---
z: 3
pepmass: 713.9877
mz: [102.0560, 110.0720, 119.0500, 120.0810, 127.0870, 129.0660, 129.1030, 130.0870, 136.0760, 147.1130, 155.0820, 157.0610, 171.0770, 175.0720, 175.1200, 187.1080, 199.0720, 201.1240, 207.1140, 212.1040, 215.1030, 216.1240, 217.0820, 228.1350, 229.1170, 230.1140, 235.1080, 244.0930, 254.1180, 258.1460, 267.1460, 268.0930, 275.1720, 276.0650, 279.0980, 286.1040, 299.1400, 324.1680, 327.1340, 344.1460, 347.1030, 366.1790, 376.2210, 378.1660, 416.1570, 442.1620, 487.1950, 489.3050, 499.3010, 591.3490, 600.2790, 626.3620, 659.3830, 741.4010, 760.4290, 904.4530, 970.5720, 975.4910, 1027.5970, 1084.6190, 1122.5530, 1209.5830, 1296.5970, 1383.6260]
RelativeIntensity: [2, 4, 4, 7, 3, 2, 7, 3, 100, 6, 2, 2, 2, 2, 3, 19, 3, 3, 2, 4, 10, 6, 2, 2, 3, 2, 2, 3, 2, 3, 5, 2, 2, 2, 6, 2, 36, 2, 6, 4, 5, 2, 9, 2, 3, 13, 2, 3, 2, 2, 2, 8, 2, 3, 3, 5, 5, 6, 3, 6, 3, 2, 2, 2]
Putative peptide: YYDVESSSSFAYDHITQK - 99%
Modified residues: none; Mass error: -0.9 ppm; Bond coverage: 11 of 17; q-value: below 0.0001; Protein match: F-actin-capping protein subunit alpha (fac-1, Q9P5K9); Protein's organism: Neurospora crassa; Observed mass: 2138.941 Da
Labelled peaks:
136.08	immonium Y
299.14	a2
187.11	DV-CO internal
442.16	b3
215.10	DV internal
376.22	y3
626.36	y5
129.10	y1-H2O
120.08	immonium F
327.13	b2
279.10	YD internal
975.49	y8
147.11	y1
904.45	y7
110.07	immonium H
344.15	DVE internal
212.10	TQ-H2O internal
258.15	y2-NH3
489.31	y4
201.12	VE-CO internal
199.07	ES-H2O internal
416.16	YDH internal
229.12	VE internal
1122.55	y9
130.09	y1-NH3
487.20	AYDH internal
1209.58	y10
102.06	immonium E
157.06	SS-H2O internal
207.11	SF-CO internal
230.11	TQ internal
217.08	ES internal
175.07	SS internal
275.17	y2
378.17	YDV internal
366.18	DHI internal
235.11	SF internal

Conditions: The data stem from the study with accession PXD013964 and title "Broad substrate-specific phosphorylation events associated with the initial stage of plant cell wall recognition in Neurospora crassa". Sample species: Neurospora crassa. Sample details: strain: FGSC 2489; genotype: wild type; medium: Vogel's salts, pre-grown on 2% sucrose; treatment: cellobiose; dose: 0.5%; time: 2 minute. Proteins were subjected to digestion with trypsin. MS/MS acquired on Q Exactive.